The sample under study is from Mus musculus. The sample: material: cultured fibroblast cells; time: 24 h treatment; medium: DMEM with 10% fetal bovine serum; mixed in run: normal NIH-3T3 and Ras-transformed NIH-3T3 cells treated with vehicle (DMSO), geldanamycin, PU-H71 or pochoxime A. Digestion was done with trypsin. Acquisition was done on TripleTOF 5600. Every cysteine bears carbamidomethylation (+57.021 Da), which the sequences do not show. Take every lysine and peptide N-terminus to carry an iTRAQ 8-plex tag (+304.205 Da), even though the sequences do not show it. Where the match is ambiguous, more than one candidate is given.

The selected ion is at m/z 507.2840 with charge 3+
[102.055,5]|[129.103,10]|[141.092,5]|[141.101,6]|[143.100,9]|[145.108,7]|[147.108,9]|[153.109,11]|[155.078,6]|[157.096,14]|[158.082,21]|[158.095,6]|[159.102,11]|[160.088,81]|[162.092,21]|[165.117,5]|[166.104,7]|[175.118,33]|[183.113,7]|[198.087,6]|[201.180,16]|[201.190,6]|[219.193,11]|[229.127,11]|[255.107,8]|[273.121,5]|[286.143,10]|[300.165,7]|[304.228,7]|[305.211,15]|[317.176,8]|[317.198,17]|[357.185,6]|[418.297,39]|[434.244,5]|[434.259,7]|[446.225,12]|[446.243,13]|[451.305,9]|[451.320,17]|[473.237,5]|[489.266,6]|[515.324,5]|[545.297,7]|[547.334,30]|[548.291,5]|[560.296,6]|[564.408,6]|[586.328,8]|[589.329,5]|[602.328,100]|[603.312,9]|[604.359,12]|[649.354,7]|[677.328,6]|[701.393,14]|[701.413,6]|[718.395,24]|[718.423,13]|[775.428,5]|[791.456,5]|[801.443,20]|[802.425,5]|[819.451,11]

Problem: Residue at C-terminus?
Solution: R = arginine.

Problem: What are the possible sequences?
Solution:
- LEGNTVGVEAAR (firm, 99%)

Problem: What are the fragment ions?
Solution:
mz,ion
102.055,imm. E
129.103,int. VG-CO
157.096,int. VG
158.095,y1-NH3
159.102,y3++
175.118,y1
229.127,y2-NH3
255.107,int. GNT-H2O
273.121,int. GNT
300.165,y3-NH3
305.211,intact tag
317.198,y3
418.297,b1
446.243,y4
545.297,y5
547.334,b2
602.328,y6
604.359,b3
701.393,y7
718.395,b4
791.456,a5
801.443,b5-H2O
802.425,b5-NH3
819.451,b5

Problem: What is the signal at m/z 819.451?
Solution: Identity of m/z 819.451: b5 - the first 5 residues (LEGNT), charge 1+.